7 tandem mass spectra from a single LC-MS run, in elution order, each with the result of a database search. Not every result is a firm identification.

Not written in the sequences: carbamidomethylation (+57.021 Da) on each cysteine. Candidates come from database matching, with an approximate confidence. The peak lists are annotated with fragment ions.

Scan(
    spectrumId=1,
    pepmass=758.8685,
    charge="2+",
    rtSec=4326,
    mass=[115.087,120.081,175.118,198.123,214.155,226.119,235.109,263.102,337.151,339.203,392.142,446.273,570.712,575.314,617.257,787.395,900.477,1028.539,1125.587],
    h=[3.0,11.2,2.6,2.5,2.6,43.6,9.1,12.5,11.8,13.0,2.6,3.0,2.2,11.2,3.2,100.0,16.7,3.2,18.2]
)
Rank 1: none found
Precursor neutral mass: 1515.722 Da

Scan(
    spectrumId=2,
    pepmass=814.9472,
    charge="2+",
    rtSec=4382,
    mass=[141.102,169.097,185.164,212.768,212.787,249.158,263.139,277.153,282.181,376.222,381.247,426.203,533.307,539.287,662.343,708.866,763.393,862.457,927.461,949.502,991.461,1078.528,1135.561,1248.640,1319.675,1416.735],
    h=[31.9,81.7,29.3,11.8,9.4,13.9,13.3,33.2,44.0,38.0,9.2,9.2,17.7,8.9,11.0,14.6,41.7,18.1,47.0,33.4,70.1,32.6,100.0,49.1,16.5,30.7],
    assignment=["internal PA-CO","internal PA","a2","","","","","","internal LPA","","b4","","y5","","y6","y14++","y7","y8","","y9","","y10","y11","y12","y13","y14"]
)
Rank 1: VLPALGESVTEGTVTR (firm, 99%)
Chemical formula: C70H121N19O25 | Mass error: +1.1 ppm | Matched intensity: 69% | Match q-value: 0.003 | Precursor neutral mass: 1627.880 Da

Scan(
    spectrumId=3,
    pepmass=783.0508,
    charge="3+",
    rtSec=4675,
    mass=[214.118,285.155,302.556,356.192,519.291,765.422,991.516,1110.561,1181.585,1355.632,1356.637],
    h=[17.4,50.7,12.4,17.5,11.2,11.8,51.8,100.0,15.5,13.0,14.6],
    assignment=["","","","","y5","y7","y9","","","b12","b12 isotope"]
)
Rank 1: FGSQTASRDYLEPEFVTATAR at M+1 (tentative, 60%)
Precursor neutral mass: 2346.131 Da (M+1 peak)

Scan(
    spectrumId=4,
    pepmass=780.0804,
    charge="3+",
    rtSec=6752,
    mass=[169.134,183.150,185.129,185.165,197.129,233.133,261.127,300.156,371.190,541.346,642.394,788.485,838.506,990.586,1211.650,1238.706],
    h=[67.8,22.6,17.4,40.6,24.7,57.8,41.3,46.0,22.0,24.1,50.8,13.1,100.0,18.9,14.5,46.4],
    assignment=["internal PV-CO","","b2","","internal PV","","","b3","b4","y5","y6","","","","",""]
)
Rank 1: ALDALEGSWAIGDEAPVTGPIVR at M+1 (good, 90%)
Chemical formula: C104H165N27O34 | Matched intensity: 42% | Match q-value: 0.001 | Precursor neutral mass: 2337.219 Da (M+1 peak)

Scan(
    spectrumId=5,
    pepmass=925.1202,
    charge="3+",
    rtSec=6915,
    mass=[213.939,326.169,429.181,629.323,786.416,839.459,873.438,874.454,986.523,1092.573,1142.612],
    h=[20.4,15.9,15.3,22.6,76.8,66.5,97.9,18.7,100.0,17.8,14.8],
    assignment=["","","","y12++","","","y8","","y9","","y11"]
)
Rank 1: M(+15.99)DSILTSTYGSETLDGVLSPNDTLAR at M+1 (tentative, 60%)
Precursor neutral mass: 2772.339 Da (M+1 peak)

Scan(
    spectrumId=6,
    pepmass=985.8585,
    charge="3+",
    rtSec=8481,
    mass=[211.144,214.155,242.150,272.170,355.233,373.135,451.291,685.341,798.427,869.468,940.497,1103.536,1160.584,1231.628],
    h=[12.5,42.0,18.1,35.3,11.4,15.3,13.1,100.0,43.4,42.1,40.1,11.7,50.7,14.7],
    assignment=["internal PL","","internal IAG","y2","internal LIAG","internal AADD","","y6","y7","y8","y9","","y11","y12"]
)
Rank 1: SVPLIAGAESVTIAADDLAGYAALPCGVPR at M+1 (tentative, 60%)
Precursor neutral mass: 2954.554 Da (M+1 peak)

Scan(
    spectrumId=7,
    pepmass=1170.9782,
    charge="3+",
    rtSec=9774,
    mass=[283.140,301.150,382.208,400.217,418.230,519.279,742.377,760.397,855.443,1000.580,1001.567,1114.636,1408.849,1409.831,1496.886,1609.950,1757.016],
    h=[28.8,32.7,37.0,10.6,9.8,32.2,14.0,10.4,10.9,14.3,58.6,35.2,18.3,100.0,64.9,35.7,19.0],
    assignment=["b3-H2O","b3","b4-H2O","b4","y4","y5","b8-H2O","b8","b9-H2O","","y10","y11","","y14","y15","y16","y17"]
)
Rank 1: AQTVSTTAIDPTVAAGAAQFLSPVVLGLQALTVN(+0.98)GK (good, 85%)
Chemical formula: C156H260N40O51 | Mass error: +4.2 ppm | Matched intensity: 94% | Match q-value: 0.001 | Precursor neutral mass: 3509.913 Da

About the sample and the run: The analysed material came from Microbacterium sp. Experimental condition: strain: Viu2A. Protease used: trypsin. For these measurements the instrument was Q Exactive HF.